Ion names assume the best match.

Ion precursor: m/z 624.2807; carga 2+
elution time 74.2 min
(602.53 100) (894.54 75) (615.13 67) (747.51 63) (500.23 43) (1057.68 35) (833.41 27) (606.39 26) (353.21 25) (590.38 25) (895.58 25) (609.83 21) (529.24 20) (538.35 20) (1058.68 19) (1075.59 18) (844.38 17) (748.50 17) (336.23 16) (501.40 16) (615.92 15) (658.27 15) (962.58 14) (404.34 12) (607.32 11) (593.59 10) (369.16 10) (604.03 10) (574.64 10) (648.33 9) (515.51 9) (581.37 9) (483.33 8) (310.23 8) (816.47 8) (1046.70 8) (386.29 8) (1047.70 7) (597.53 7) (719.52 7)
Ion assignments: y(3) at 404.34, y(4) at 590.38, y(5) at 719.52, y(6) at 833.41, y(7) at 962.58, y(8) at 1075.59, y(8)^2 at 538.35, b(4) at 529.24, b(5) at 658.27, b(6) at 844.38, y(3)-H2O at 386.29, p-H2O^2 at 615.13
Suggested sequence: (carb)-EIENEWEQK
Conf.: probable
Close rivals: none
Molecular formula: C53H78N14O21
Precursor mass error: +0.2 ppm
Intensity explained: 29%
Bond coverage: 6 of 8
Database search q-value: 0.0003
Neutral mass: 1246.547 Da

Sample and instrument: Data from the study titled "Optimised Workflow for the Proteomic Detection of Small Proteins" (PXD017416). In terms of species, the sample is from Bacillus subtilis subsp. subtilis str. 168. Conditions of this sample: strain: 168 trp+; material: cells; extract: Lys-C digest; method: LTQ Orbitrap Elite, CID. Acquired with CID fragmentation. Fragment masses are of low resolution, good to about 0.5 m/z.